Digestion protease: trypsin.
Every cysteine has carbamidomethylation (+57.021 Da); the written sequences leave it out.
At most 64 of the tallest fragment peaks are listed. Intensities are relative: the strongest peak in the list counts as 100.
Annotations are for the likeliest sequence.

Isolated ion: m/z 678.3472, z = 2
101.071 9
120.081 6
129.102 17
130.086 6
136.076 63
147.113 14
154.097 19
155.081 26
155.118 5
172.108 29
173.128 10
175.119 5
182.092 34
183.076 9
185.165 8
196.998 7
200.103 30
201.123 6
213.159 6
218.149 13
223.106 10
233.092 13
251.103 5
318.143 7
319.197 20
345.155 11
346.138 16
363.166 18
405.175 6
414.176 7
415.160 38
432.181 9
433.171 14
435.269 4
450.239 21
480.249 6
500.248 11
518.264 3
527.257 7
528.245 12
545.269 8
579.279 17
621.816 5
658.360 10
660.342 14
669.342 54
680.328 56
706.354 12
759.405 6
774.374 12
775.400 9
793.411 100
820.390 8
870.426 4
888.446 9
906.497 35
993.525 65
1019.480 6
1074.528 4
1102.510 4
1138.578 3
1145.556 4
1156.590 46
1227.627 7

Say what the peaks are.
147.113: y1, 218.149: y2, 319.197: y3, 450.239: y4, 579.279: y5, 680.328: y6, 793.411: y7, 906.497: y8, 993.525: y9, 1156.590: y10, 1227.627: y11, 200.103: b2, 363.166: b3, 129.102: y1-H2O, 130.086: y1-NH3, 201.123: y2-NH3, 775.400: y7-H2O, 1138.578: y10-H2O, 182.092: b2-H2O, 183.076: b2-NH3, 345.155: b3-H2O, 346.138: b3-NH3, 433.171: b4-NH3, 545.269: b5-H2O, 658.360: b6-H2O, 759.405: b7-H2O, 888.446: b8-H2O, 1019.480: b9-H2O, 101.071: a1, 172.108: a2, 669.342: precursor-H2O^2, 223.106: int. YS-CO, 233.092: int. YS-H2O, 251.103: int. YS, 136.076: imm Y

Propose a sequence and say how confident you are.
1. QAYSILTEMTAK 99%

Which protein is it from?
Uncharacterized protein (SMACR_01089, A0A8S8ZFK4), residues 385 to 396.

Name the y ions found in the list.
y1, y2, y3, y4, y5, y6, y7, y8, y9, y10 and y11.